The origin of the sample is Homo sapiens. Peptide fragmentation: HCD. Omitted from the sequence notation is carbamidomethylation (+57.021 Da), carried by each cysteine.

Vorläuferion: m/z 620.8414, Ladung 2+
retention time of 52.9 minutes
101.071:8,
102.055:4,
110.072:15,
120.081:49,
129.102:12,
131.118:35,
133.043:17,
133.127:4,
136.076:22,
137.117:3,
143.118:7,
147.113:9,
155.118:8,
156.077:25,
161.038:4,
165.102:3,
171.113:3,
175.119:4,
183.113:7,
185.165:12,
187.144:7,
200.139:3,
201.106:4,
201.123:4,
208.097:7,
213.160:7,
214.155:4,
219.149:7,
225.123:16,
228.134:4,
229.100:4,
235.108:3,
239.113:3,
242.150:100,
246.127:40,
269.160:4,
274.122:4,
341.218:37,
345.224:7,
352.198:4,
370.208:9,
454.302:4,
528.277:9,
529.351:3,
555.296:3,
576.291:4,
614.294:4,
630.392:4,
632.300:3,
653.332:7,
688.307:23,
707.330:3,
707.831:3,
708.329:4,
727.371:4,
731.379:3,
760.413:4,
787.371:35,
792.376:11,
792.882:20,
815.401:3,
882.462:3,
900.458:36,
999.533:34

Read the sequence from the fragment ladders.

The neutral mass is 1239.668 Da for the 2+ precursor at m/z 620.8414.

y ladder, starting at 19.018 for water plus a proton, read from the C-terminus:
y1 156.077: +137.059 = H
y2 269.160: +113.083 = L/I
y3 370.208: +101.048 = T
y5 528.277: +158.069 = maybe A + S, or G + T; order not shown
y6 688.307: +160.030 = C(+57.02)
y7 787.371: +99.064 = V
y8 900.458: +113.087 = L/I
y9 999.533: +99.075 = V
From the final y ion to the full peptide (MH+): 241.14 = maybe L/I + Q; order not shown

Take a proton (1.007) as the start and read the b series from the N-terminus:
b2 242.150: +241.143 = maybe L/I + Q; order not shown
b3 341.218: +99.068 = V
b4 454.302: +113.084 = L/I

From these steps alone: [241.143 Da]VLVC[158.069 Da]TLH. Leu and Ile weigh the same, so both are written L.

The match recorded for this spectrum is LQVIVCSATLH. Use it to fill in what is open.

241.143 = LQ (calculated 241.143)
158.069 = SA (calculated 158.069)
Whole peptide: calculated 1239.665 Da, measured 1239.668.

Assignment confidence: confident
Annotated peaks:
mz,ion
156.08,y_1
269.16,y_2
370.21,y_3
528.28,y_5
688.31,y_6
787.37,y_7
900.46,y_8
999.53,y_9
242.15,b_2
341.22,b_3
454.30,b_4
352.20,y_3-H2O
555.30,y_10-H2O++
225.12,b_2-NH3
214.16,a_2
185.17,internal VI-CO
200.14,internal QV-CO
213.16,internal VI
228.13,internal QV
101.07,imm. Q
110.07,imm. H
133.04,imm. C(cam)